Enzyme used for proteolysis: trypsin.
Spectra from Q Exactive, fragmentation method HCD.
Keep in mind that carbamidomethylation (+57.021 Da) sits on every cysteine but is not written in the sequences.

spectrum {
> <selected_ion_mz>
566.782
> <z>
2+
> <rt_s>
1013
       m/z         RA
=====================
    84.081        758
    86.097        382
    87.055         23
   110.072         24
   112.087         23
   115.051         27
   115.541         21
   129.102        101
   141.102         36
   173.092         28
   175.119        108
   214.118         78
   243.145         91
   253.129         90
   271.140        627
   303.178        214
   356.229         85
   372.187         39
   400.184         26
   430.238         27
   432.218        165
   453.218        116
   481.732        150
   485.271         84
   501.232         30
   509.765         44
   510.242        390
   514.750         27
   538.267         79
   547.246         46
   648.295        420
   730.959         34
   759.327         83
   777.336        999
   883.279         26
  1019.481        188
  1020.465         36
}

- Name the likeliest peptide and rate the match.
  IK[GG]ETDEQR
ID confidence: 99%
Runners-up: none in contention

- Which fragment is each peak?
  777.336 y(6)
648.295 y(5)
510.242 y(7)(2+)
86.097 immonium L/I
303.178 y(2)
1019.481 y(7)
432.218 y(3)
175.119 y(1)
356.229 b(2)
485.271 b(3)
759.327 y(6)-H2O
547.246 y(4)
372.187 internal-K[GG]E
501.232 y(7)-H2O(2+)
112.087 immonium R-NH3